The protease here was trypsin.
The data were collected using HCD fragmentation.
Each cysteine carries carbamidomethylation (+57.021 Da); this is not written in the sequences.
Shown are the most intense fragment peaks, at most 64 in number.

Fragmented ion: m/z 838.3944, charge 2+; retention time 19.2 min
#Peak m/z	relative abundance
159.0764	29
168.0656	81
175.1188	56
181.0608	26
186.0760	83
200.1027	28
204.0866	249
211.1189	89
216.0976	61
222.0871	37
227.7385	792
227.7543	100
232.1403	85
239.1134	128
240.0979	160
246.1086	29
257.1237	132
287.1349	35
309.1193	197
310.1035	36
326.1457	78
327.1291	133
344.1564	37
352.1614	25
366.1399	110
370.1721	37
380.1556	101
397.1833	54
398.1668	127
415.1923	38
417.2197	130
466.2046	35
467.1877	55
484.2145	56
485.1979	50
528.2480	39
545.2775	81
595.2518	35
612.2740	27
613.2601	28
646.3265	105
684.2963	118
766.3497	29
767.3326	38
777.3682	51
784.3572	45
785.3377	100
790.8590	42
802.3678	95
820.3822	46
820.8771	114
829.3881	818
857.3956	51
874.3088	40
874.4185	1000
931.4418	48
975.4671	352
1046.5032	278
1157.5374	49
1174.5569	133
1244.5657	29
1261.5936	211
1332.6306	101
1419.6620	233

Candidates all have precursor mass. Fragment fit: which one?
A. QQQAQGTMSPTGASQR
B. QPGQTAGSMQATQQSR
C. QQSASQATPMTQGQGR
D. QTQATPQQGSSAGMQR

C - QQSASQATPMTQGQGR.

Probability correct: 0.99
Peak assignments: SA internal (159.08), y1 (175.12), QA internal (200.10), QS internal (216.10), y2 (232.14), b2-H2O (239.11), b2-NH3 (240.10), SAS internal (246.11), b2 (257.12), QSA internal (287.13), b3-H2O (326.15), b3-NH3 (327.13), b3 (344.16), b4-H2O (397.18), b4-NH3 (398.17), b4 (415.19), y4 (417.22), b5-H2O (484.21), b5-NH3 (485.20), y5-NH3 (528.25), y5 (545.28), b6-H2O (612.27), b6-NH3 (613.26), y6 (646.33), b7-NH3 (684.30), y7 (777.37), b8-H2O (784.36), b8-NH3 (785.34), b8 (802.37), parent-H2O 2+ (829.39), y8-NH3 (857.40), y8 (874.42), y9 (975.47), y10 (1046.50), y11-NH3 (1157.54), y11 (1174.56), y12-NH3 (1244.57), y12 (1261.59), y13 (1332.63), y14 (1419.66)